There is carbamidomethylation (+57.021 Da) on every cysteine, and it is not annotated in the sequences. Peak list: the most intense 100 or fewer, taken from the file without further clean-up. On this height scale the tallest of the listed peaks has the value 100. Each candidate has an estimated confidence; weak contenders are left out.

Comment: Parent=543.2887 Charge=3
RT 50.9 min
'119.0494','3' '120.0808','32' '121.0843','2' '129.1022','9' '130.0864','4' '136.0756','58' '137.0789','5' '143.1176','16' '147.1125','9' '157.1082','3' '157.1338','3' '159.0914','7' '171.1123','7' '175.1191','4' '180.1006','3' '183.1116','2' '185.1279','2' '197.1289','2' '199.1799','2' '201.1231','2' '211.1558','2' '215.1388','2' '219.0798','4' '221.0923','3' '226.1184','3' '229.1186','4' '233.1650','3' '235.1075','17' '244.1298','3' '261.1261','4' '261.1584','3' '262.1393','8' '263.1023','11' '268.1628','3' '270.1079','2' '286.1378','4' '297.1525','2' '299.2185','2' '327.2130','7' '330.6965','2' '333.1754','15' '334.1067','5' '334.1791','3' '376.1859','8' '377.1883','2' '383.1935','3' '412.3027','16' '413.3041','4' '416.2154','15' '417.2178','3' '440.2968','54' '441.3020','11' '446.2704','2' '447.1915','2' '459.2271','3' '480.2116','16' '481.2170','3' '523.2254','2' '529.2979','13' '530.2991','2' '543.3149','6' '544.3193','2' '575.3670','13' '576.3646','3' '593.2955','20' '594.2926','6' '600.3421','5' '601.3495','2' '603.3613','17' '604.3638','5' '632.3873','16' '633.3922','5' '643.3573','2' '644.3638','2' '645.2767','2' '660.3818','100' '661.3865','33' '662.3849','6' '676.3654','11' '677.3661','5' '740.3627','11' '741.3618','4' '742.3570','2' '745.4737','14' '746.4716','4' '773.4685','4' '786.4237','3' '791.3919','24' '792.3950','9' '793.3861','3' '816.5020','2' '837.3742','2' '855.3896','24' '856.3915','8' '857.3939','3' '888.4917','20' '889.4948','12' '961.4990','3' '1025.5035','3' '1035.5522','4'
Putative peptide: RVALYGIDFLM[+15.9949]ADK [99%]
Modified residues: oxidation on M11
Monoisotopic mass: 1626.8440 Da
Bond coverage: 11 of 13
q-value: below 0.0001
Precursor neutral mass: 1626.844 Da
Order taken from the database: R1-A3
Peak labels:
147.11	y1
262.14	y2
333.18	y3
480.21	y4
593.30	y5
297.15	y5++
740.36	y6
855.39	y7
1025.50	y9
327.21	b3
440.30	b4
603.36	b5
660.38	b6
330.70	b6++
773.47	b7
888.49	b8
1035.55	b9
129.10	y1-H2O
130.09	y1-NH3
244.13	y2-H2O
416.22	y4-CH4SO
529.30	y5-CH4SO
676.37	y6-CH4SO
791.39	y7-CH4SO
837.37	y7-H2O
961.50	y9-CH4SO
120.08	b2-NH3++
643.36	b6-NH3
299.22	a3
412.30	a4
575.37	a5
632.39	a6
745.47	a7
143.12	int VA-CO
157.13	int AL-CO
171.11	int VA
185.13	int AL
201.12	int ID-CO
219.08	int M[+15.9949]A
221.09	int YG
229.12	int ID
233.17	int FL-CO
235.11	int DF-CO
261.13	int LM[+15.9949]
261.16	int FL
263.10	int DF
286.14	int GID
334.11	int M[+15.9949]AD
376.19	int IDF
447.19	int LM[+15.9949]AD
523.23	int DFLM[+15.9949]
136.08	Y immonium
137.08	Y immonium iso1
334.18	y3 iso1
377.19	int IDF iso1
413.30	a4 iso1
417.22	y4-CH4SO iso1
441.30	b4 iso1
481.22	y4 iso1
530.30	y5-CH4SO iso1
604.36	b5 iso1
633.39	a6 iso1
661.39	b6 iso1
662.38	b6 iso2
677.37	y6-CH4SO iso1
741.36	y6 iso1
746.47	a7 iso1
792.40	y7-CH4SO iso1
856.39	y7 iso1
857.39	y7 iso2
889.49	b8 iso1

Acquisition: Proteolysis: trypsin. Setup: Q Exactive, HCD.